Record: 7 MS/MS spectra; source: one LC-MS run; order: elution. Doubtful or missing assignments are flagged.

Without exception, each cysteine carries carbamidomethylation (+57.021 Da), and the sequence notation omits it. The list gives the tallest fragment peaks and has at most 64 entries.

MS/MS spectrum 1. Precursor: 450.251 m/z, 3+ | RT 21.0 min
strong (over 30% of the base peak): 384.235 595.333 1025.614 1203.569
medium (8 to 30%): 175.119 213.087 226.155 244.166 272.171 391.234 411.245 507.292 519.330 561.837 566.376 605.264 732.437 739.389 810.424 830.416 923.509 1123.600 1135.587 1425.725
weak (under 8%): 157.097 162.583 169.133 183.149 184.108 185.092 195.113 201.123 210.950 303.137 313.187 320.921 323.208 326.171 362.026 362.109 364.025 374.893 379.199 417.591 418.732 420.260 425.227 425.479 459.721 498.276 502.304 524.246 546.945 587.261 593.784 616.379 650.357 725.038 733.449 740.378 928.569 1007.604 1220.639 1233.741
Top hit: KPPPVPKPPS(+79.97)PK
Reliability: almost certain, 99%
Not ruled out: n/a
Elemental formula: C61H102N15O17P | Calculated monoisotopic mass: 1347.7316 Da | Neutral mass: 1347.731 Da | Stretches of unproven order: P8-S10, P11-K12
Interpreted peaks:
157.10	y(3)-H3PO4^2
226.16	b(2)
244.17	y(2)
303.14	y(5)^2
313.19	y(3)-H3PO4
323.21	b(3)
362.11	int PPS(+79.97)
391.23	int PPPV
417.59	precursor-H3PO4^3
420.26	b(4)
502.30	b(5)-NH3
507.29	y(5)-H3PO4
519.33	b(5)
561.84	y(11)-H3PO4^2
587.26	y(5)-H2O
605.26	y(5)
616.38	b(6)
732.44	y(7)-H3PO4
830.42	y(7)
928.57	y(9)-H3PO4
1007.60	b(10)-H3PO4
1025.61	y(10)-H3PO4
1123.60	y(10)
1220.64	y(11)
Likely co-fragmented peptide: NPPDIAGSPSHVR/3 at m/z 449.57, with y(1) 175.12, y(3) 411.25, y(4) 498.28, y(5) 595.33, y(7) 739.39, y(8) 810.42, y(9) 923.51, y(11) 1135.59

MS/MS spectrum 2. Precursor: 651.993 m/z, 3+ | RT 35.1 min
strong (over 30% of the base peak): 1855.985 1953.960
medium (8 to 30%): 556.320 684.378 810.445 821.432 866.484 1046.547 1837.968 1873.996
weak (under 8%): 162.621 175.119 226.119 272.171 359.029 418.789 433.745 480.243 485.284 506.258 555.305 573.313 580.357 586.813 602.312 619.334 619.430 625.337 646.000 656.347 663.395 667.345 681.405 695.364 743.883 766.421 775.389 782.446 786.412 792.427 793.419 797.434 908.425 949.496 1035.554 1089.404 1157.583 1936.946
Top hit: RQLS(+79.97)LTEPQHQANVPR
Reliability: highly likely, 95%
Not ruled out: n/a
Elemental formula: C79H133N28O28P | Calculated monoisotopic mass: 1952.9582 Da | Neutral mass: 1952.957 Da | Stretches of unproven order: R1-S4, L5-E7, N13-V14
Interpreted peaks:
175.12	y(1)
272.17	y(2)
485.28	y(4)
556.32	y(5)
580.36	b(5)-H3PO4
586.81	b(10)-H3PO4^2
619.33	precursor-H3PO4^3
667.35	y(6)-NH3
681.41	b(6)-H3PO4
684.38	y(6)
695.36	y(12)^2
786.41	y(14)-H3PO4^2
810.45	b(7)-H3PO4
821.43	y(7)
908.43	b(7)
949.50	y(8)
1035.55	b(9)-H3PO4
1046.55	y(9)
1157.58	y(10)-H2O
1953.96	precursor

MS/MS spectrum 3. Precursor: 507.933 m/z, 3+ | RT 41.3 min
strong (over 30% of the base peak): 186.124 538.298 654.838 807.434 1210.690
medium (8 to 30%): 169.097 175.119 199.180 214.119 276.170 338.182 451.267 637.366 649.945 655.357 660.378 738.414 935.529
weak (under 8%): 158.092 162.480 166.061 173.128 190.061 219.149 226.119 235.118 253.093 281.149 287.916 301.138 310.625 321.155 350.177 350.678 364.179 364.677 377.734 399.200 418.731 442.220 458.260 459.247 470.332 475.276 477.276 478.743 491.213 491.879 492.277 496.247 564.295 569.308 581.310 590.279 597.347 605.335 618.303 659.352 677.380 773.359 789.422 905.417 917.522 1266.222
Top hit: NVFKKS(+79.97)TVSLYR
Reliability: highly likely, 95%
Not ruled out: n/a
Elemental formula: C66H109N18O21P | Calculated monoisotopic mass: 1520.7752 Da | Neutral mass: 1520.777 Da | Stretches of unproven order: N1-V2
Interpreted peaks:
158.09	y(1)-NH3
175.12	y(1)
186.12	a(2)
214.12	b(2)
276.17	int FK
321.16	y(2)-NH3
338.18	y(2)
451.27	y(3)
475.28	precursor-H3PO4^3
538.30	y(4)
581.31	y(9)^2
637.37	y(5)
654.84	y(10)^2
738.41	y(6)
807.43	y(7)-H3PO4
905.42	y(7)
935.53	y(8)-H3PO4
1210.69	y(10)-H3PO4

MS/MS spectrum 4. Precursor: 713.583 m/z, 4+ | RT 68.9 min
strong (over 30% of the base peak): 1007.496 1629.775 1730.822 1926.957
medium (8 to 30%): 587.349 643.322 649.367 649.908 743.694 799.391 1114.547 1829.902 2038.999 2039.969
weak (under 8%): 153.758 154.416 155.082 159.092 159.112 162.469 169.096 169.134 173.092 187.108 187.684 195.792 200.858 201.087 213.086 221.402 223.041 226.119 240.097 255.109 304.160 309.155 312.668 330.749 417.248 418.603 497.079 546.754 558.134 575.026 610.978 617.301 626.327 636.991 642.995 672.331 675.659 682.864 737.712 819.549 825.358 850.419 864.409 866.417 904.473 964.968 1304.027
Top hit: ATANS(+79.97)VDVSPVTTHRTDDSTEGILER
Reliability: more likely than not, 80%
Not ruled out: AT(+79.97)ANSVDVSPVTTHRTDDSTEGILER [less likely, 10%]
Too few site-determining ions to place the modification firmly.
Neutral mass: 2850.303 Da
Interpreted peaks, assuming the first:
155.08	b(2)-H2O
159.11	int VS-CO
169.10	int VS-H2O
173.09	b(2)
187.11	int VS
226.12	b(3)-H2O
304.16	y(2)
417.25	y(3)
587.35	y(5)
643.00	y(17)^3
904.47	y(8)
1007.50	y(18)^2
1114.55	y(20)^2
1629.78	y(14)
1730.82	y(15)
1829.90	y(16)
1926.96	y(17)

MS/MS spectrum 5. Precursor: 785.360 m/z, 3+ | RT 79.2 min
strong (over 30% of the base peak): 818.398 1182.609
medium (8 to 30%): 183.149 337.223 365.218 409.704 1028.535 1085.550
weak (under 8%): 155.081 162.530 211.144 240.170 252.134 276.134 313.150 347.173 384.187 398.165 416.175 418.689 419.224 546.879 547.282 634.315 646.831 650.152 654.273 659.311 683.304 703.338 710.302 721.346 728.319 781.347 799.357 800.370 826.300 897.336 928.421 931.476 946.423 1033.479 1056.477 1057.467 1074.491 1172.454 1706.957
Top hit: SASTS(+79.97)PSQAFQPGPIPSSGAGSQK
Reliability: about even, 55%
Not ruled out: S(+79.97)ASTSPSQAFQPGPIPSSGAGSQK [less likely, 15%]; SAS(+79.97)TSPSQAFQPGPIPSSGAGSQK [less likely, 10%]; SAST(+79.97)SPSQAFQPGPIPSSGAGSQK [less likely, 10%]
Too few site-determining ions to place the modification firmly.
Neutral mass: 2353.058 Da
Interpreted peaks, assuming the first:
155.08	int PG
183.15	int PI-CO
211.14	int PI
252.13	int PGP
276.13	int FQ
313.15	int PSQ
347.17	int QAF
365.22	int PGPI
384.19	int PSQA
409.70	y(9)^2
416.18	b(5)-H3PO4
419.22	y(4)
547.28	y(6)
634.32	y(7)
646.83	y(14)-H2O^2
659.31	int PSQAFQ
703.34	y(8)-H2O
721.35	y(8)
728.32	b(8)-H3PO4
799.36	b(9)-H3PO4
818.40	y(9)
826.30	b(8)
897.34	b(9)
931.48	y(10)
946.42	b(10)-H3PO4
1028.54	y(11)
1074.49	b(11)-H3PO4
1085.55	y(12)
1172.45	b(11)
1182.61	y(13)

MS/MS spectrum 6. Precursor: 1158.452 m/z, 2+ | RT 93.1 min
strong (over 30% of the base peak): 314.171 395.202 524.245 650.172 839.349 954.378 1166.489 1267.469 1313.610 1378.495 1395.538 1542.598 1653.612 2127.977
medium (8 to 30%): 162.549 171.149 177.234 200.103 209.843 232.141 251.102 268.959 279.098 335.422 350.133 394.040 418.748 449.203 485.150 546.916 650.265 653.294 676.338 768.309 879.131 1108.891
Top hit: VVDYAQFQES(+79.97)DDADEEYGR
Reliability: almost certain, 99%
Not ruled out: n/a
Elemental formula: C95H135N24O42P | Calculated monoisotopic mass: 2314.8903 Da | Neutral mass: 2314.889 Da | Stretches of unproven order: V1-D3, Y4-Q6, F7-D11, G18-R19
Interpreted peaks:
171.15	a(2)
200.10	int AQ
232.14	y(2)
251.10	int DY-CO
279.10	int DY
314.17	b(3)
350.13	int DYA
395.20	y(3)
449.20	int VDYA
524.25	y(4)
653.29	y(5)
676.34	b(6)
768.31	y(6)
839.35	y(7)
954.38	y(8)
1267.47	y(11)-H3PO4
1395.54	y(12)-H3PO4
1542.60	y(13)-H3PO4

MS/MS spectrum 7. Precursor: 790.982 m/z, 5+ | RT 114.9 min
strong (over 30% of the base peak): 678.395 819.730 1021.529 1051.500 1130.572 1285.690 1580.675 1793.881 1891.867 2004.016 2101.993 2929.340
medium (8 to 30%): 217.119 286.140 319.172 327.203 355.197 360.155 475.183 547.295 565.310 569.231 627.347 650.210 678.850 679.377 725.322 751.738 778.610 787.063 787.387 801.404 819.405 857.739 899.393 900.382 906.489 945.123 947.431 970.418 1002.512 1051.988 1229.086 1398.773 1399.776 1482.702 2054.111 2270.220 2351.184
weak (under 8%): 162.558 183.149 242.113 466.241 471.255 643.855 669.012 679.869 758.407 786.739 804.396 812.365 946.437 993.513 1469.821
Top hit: INHTVILDDPFDDPSGLPIPDRS(+79.97)PEPTKEQLDSGR
Reliability: highly likely, 90%
Not ruled out: n/a
Elemental formula: C168H265N46O62P | Calculated monoisotopic mass: 3949.8735 Da | Neutral mass: 3949.874 Da | Stretches of unproven order: I1-H3, L7-D8, F11-D12, S15-L17, P18-I19, P20-S23, P24-E25, P26-K28, E29-D32, S33-R35
Interpreted peaks:
242.11	int PSG
319.17	y(3)
327.20	int PTK
355.20	int PSGL
360.16	int DPF
466.24	b(4)
475.18	int DDPF
547.30	b(5)-H2O
565.31	b(5)
678.40	b(6)
678.85	y(12)^2
787.06	y(21)^3
787.39	precursor-H2O^5
804.40	y(7)
819.41	y(22)^3
857.74	y(23)^3
906.49	b(8)
945.12	y(25)^3
946.44	y(16)^2
1002.51	y(18)-H3PO4^2
1021.53	b(9)
1051.50	y(18)^2
1130.57	y(10)
1793.88	y(32)^2
1891.87	y(16)
2004.02	y(18)-H3PO4
2101.99	y(18)

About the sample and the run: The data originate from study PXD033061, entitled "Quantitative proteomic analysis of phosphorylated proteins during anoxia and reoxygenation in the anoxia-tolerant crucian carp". The origin of the sample is Carassius carassius. Sample details: material: brain; extract: phosphopeptides (TiO2 enrichment). Proteolytic enzyme: trypsin. The instrument was Q Exactive.